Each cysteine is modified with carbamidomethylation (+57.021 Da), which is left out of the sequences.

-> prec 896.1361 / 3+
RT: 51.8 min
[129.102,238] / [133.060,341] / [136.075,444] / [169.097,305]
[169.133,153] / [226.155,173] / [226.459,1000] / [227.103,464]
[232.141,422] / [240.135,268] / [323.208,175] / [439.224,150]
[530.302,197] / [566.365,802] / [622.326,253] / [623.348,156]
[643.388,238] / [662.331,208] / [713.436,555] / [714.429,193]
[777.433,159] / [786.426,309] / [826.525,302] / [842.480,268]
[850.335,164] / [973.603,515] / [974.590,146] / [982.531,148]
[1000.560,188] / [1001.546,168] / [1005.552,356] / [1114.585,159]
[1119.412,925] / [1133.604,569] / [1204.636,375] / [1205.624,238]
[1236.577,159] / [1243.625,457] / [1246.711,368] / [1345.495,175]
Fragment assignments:
232.141: y2
530.302: y5
643.388: y6
714.429: y7
842.480: y8
1005.552: y9
1133.604: y11
1204.636: y12
169.097: b2
439.224: b5
623.348: b7
786.426: b8
1000.560: b10
1114.585: b11
1243.625: b12
982.531: b10-H2O
240.135: int PAA
136.075: Imm-Y
Match: APGVNALYTINEPAAAGAYQAIQAVGR - confident
Mods: none
Molecular formula: C119H188N34O37
Precursor error: -0.4 ppm

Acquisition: FLAG immunoprecipitation from cell lysates; reduction with TCEP, alkylation with iodoacetamide, trypsin digestion 16 h at 37 °C, C18 cleanup; LC-MS/MS on Orbitrap, Proteome Discoverer results. Sample details: organism: Mycobacterium smegmatis; material: cell lysate immunoprecipitate; treatment: anti-FLAG pull-down; time: 12 h growth. Proteins were subjected to digestion with trypsin. Spectra were acquired by HCD fragmentation; the instrument was orbitrap.